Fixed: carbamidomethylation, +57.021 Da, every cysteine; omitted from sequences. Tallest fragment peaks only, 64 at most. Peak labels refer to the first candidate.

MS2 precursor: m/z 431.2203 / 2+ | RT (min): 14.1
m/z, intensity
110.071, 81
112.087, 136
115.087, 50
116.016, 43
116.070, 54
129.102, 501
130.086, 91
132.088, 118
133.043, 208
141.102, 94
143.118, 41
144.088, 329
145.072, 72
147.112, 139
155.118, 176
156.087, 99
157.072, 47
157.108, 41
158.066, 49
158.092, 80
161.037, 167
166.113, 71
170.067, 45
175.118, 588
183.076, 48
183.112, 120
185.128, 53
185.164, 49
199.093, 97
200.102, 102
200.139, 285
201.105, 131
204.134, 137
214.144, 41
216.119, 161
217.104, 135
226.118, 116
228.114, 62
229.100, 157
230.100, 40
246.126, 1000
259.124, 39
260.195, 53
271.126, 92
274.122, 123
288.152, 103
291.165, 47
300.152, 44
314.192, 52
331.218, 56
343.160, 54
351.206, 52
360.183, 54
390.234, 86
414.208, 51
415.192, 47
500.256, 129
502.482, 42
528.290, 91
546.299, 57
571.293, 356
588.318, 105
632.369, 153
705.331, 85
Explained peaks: 112.087: immonium R-17, 133.043: a_1, 157.108: y_1-18, 158.092: y_1-17, 175.118: y_1, 246.126: a_2, 274.122: b_2, 314.192: y_2-17, 331.218: y_2, 351.206: y_6^2, 414.208: AGER internal, 500.256: y_4-17, 571.293: y_5-17, 588.318: y_5
Best match: CIAGERR
Estimated confidence: 0.95
Alternatives: none close
Elemental formula: C33H60N14O11S; Calculated mass: 860.4287 Da; Matched intensity: 37%; Bond coverage: 4 of 6; Measured neutral mass: 860.426 Da; Peptide ends: one end was not made by the enzyme; Order taken from the database: A3-E5

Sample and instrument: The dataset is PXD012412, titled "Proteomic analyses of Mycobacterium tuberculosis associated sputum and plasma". Organisms in this study: Mycobacterium tuberculosis and Homo sapiens. Sample conditions: extract: FASP tryptic digest. enzyme=trypsin. The mass spectrometer used was Q Exactive, with HCD as the fragmentation method.